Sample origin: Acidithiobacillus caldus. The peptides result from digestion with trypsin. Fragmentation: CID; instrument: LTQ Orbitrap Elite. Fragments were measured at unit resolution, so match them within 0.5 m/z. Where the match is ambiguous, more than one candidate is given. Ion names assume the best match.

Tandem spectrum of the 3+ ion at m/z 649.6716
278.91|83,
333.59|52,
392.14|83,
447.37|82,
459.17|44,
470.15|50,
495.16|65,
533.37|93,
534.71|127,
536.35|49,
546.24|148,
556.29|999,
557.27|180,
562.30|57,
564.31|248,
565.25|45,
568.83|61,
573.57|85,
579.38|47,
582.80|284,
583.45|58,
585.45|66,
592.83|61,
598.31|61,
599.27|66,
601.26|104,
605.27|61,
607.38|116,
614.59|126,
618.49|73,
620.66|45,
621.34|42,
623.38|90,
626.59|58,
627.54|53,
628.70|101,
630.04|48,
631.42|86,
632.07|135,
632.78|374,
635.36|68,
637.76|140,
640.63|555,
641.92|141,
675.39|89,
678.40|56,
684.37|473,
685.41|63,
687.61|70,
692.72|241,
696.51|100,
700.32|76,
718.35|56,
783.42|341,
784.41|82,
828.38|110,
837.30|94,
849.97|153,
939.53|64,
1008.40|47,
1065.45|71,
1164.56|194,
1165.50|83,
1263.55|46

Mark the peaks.
459.17 y4, 556.29 y5, 278.91 y5 2+, 684.37 y6, 783.42 y7, 392.14 y7 2+, 939.53 y9, 534.71 y10 2+, 598.31 y11 2+, 692.72 y13 2+, 849.97 y16 2+, 564.31 b5, 1008.40 b9, 1065.45 b10, 533.37 b10 2+, 1164.56 b11, 582.80 b11 2+, 1263.55 b12, 632.78 b12 2+, 696.51 b13 2+, 837.30 b16 2+, 546.24 b5-H2O, 828.38 b16-H2O 2+, 623.38 b12-H2O 2+ or a6, 557.27 y5 M+1, 565.25 b5 M+1, 685.41 y6 M+1, 784.41 y7 M+1, 1165.50 b11 M+1

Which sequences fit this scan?
TFSDISTQQGVVQPGQVR (very strong, 99%)